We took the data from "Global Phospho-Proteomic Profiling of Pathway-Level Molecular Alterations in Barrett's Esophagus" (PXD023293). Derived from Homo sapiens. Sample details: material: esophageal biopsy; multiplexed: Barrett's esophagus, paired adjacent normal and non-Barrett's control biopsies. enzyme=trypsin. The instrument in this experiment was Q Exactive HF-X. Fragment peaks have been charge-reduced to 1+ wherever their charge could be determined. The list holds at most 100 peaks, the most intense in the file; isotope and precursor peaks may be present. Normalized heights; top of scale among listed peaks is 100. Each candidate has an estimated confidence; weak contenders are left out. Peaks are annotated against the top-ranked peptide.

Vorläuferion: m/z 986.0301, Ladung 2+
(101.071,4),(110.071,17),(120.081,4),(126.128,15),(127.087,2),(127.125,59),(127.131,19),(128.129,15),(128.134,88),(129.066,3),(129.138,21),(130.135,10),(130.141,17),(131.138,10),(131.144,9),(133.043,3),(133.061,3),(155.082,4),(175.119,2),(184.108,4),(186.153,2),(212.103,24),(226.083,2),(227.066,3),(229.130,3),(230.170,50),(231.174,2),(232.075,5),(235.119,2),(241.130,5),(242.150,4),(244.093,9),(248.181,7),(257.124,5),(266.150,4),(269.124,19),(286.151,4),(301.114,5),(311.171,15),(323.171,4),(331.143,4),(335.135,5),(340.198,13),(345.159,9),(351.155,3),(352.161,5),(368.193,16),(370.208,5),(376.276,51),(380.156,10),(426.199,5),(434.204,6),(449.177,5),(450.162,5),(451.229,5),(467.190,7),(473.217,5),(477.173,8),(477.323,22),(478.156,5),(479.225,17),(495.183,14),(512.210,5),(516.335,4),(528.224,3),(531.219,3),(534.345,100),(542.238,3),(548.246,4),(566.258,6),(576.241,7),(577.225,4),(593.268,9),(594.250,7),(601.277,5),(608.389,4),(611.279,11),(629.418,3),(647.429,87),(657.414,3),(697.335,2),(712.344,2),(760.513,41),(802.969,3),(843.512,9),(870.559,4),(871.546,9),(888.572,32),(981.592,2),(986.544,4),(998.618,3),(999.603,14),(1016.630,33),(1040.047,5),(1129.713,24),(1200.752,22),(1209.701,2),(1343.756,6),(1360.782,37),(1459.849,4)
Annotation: 101.071 immonium Q; 126.128 reporter; 127.087 internal GP-CO; 127.125 reporter; 127.131 reporter; 128.129 reporter; 128.134 reporter; 129.138 reporter; 130.135 reporter; 130.141 reporter; 131.138 reporter; 131.144 reporter; 133.043 immonium C(cam); 155.082 internal GP; 184.108 internal PN-CO; 212.103 internal PN; 226.083 b2-H2O; 227.066 b2-NH3; 229.130 internal QQ-CO; 230.170 whole tag; 231.174 whole tag M+1; 232.075 internal C[Carbamidomethyl]A; 242.150 internal LQ; 244.093 b2; 257.124 internal QQ; 269.124 internal GPN; 301.114 b3; 311.171 internal PNV; 331.143 internal VC[Carbamidomethyl]A; 345.159 internal C[Carbamidomethyl]AL; 368.193 internal GPNV; 370.208 internal LQQ; 376.276 y1; 380.156 b4-H2O; 473.217 internal C[Carbamidomethyl]ALQ; 477.323 y2; 495.183 b5-NH3; 512.210 b5; 516.335 y3-H2O; 534.345 y3; 542.238 internal PNVC[Carbamidomethyl]A; 593.268 b6-H2O; 594.250 b6-NH3; 611.279 b6; 629.418 y4-H2O; 647.429 y4; 760.513 y5; 870.559 y6-H2O; 871.546 y6-NH3; 888.572 y6; 998.618 y7-H2O; 999.603 y7-NH3; 1016.630 y7; 1129.713 y8; 1200.752 y9; 1343.756 y10-NH3; 1360.782 y10; 1459.849 y11
Candidate: DQGPNVC[Carbamidomethyl]ALQQILGTK[TMT6plex] - 0.99
Elemental formula: C81[13C]4H144N23[15N]O27S
Calculated monoisotopic mass: 1970.0458 Da
Matched intensity: 83%
Bond coverage: 13 of 15